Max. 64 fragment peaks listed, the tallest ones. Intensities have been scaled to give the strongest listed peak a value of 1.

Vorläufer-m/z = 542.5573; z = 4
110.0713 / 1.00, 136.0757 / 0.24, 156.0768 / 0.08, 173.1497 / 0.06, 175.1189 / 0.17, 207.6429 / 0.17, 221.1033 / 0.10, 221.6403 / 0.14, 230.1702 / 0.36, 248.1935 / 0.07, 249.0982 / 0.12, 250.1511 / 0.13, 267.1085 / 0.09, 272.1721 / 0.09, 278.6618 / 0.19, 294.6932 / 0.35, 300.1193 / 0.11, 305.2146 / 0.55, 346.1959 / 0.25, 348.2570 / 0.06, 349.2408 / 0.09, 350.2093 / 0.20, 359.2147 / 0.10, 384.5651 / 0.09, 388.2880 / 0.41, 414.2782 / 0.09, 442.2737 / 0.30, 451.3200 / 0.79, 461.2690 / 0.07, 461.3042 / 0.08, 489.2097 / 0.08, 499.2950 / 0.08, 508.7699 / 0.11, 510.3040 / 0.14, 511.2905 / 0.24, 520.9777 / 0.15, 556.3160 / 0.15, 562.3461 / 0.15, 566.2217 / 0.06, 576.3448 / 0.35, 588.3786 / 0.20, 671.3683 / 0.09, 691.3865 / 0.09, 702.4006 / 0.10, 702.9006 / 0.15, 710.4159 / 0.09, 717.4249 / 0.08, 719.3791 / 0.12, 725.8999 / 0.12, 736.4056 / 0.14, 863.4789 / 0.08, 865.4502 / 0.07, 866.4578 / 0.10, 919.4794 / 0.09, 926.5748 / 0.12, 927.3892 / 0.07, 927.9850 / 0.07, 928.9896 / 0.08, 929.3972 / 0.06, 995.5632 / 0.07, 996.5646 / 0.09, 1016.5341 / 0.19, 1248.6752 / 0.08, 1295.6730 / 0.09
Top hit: [+304.2071]-HGGYK[+304.2071]PSDEHK[+304.2071] 0.99
Mods: a TMTpro tag on the N-terminus, a TMTpro tag on K5 and a TMTpro tag on K11; Precursor mass error: -0.1 ppm; Explained intensity: 60%; Backbone bonds with an ion: 9 of 10; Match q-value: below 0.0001
Assigned peaks:
y1 451.32
y2 588.38
y2^2 294.69
y3 717.42
y3^2 359.21
y5 919.48
y6 1016.53
y6^2 508.77
y10^2 863.48
b1 442.27
b1^2 221.64
b2 499.30
b2^2 250.15
b3 556.32
b3^2 278.66
b4 719.38
b5^2 576.34
b5^3 384.57
b8^2 725.90
y3-H2O^2 350.21
a1 414.28
a4 691.39
EH-H2O internal 249.10
EH internal 267.11
PSD internal 300.12
PSDEH internal 566.22
GGYK[+304.2071] internal 710.42
imm. H 110.07
imm. Y 136.08
intact tag 305.21

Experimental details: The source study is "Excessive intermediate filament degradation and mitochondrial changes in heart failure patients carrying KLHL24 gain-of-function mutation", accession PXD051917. Species of origin: Homo sapiens. Digestion: trypsin. Fragmentation: HCD; instrument: Orbitrap Exploris 480.